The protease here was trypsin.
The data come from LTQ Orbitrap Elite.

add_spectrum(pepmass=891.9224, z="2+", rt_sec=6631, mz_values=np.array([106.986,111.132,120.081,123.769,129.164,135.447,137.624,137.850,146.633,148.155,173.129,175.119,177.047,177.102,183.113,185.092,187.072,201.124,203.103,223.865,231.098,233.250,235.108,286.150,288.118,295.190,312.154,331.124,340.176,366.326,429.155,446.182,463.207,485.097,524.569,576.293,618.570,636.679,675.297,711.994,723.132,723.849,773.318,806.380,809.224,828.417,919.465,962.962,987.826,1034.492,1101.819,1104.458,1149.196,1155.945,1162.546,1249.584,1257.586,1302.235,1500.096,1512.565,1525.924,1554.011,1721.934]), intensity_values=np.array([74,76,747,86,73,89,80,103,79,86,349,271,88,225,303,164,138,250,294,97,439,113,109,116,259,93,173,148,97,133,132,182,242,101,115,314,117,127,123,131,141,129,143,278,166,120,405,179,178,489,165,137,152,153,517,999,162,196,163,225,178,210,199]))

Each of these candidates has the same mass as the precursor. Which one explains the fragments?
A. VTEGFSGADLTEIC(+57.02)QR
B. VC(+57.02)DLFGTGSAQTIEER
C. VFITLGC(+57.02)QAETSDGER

A, which is VTEGFSGADLTEIC(+57.02)QR. Count the b and y ions that match: 9 for A, 1 for B and 2 for C.

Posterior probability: 0.99
Peaks accounted for:
y1 175.119
y3 463.207
y4 576.293
y6 806.380
y7 919.465
y8 1034.492
y10 1162.546
y11 1249.584
b2 201.124
y2-NH3 286.150
y3-NH3 446.182
b2-H2O 183.113
b3-H2O 312.154
a2 173.129
internal EG 187.072
internal TE-CO 203.103
internal TE 231.098
internal FS 235.108
internal TEG 288.118
internal SGAD 331.124
imm F 120.081